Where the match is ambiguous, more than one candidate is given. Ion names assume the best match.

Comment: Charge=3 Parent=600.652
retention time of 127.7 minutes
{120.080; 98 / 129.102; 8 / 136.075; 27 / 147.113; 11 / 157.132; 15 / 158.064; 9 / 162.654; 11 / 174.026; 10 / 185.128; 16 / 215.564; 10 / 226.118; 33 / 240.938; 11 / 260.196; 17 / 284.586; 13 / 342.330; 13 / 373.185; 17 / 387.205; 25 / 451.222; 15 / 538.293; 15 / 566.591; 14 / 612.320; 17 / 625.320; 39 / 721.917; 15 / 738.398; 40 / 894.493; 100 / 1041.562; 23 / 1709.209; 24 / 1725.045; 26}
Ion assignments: immonium F 120.080 | y1-H2O 129.102 | immonium Y 136.075 | y1 147.113 | a2 157.132 | b2 185.128 | int PQ 226.118 | y2 260.196 | int PQF 373.185 | b4 387.205 | y4 538.293 | b6 612.320 | y5 625.320 | y6 738.398 | y8 894.493 | y9 1041.562
Ranked matches:
1. LAMAPQFFGVISDYLK (confidence 99%)
Modified residues: none
Monoisotopic mass: 1798.9328 Da
Backbone bonds with an ion: 10 of 15
Peptide ends: one end was not made by the enzyme
Order not fixed by the main ion series: L1-A2, M3-A4, P5-Q6, G9-V10, D13-Y14

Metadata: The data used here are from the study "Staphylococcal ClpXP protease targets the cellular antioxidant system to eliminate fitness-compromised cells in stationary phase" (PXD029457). Taxon: Staphylococcus aureus. Digestion enzyme: trypsin. Instrument used: Orbitrap Fusion Lumos.